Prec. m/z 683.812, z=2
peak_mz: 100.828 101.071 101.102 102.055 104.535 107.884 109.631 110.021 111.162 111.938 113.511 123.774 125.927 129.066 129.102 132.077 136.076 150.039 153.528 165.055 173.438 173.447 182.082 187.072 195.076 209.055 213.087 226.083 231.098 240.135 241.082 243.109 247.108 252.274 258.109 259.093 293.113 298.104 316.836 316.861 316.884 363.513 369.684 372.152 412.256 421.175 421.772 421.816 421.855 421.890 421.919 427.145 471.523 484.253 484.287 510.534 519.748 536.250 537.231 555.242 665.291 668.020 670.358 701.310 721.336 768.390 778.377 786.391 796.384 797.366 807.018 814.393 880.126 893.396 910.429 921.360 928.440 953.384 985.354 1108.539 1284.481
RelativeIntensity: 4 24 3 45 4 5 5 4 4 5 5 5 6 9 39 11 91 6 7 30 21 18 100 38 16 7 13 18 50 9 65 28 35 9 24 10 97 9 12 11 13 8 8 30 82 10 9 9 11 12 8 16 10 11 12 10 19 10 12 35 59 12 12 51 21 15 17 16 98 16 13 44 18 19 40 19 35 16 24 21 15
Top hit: EEGEKQINQEY 99%
Modified residues: none
Chemical formula: C57H87N15O24
Calculated monoisotopic mass: 1365.6048 Da
Matched intensity: 56%
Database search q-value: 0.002
Taxon: Homo sapiens
Observed mass: 1365.609 Da
Annotated peaks:
m/z 101.071: immonium Q
m/z 102.055: a1
m/z 136.076: immonium Y
m/z 182.082: y1
m/z 187.072: int. EG
m/z 231.098: a2
m/z 241.082: b2-H2O
m/z 243.109: int. NQ
m/z 258.109: int. QE
m/z 259.093: b2
m/z 293.113: y2-H2O
m/z 298.104: b3-H2O
m/z 372.152: int. NQE
m/z 421.175: y3-H2O
m/z 427.145: b4-H2O
m/z 484.253: int. QINQ
m/z 484.287: int. KQIN
m/z 519.748: b9-H2O^2
m/z 555.242: b5-H2O
m/z 701.310: b6
m/z 796.384: b7-H2O
m/z 797.366: b7-NH3
m/z 814.393: b7
m/z 910.429: b8-H2O
m/z 928.440: b8
m/z 1108.539: y9

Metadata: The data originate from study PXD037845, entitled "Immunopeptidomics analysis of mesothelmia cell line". The sample derives from Homo sapiens. The spectra come from peptides that were not subjected to protease digestion. Measured on Orbitrap Fusion.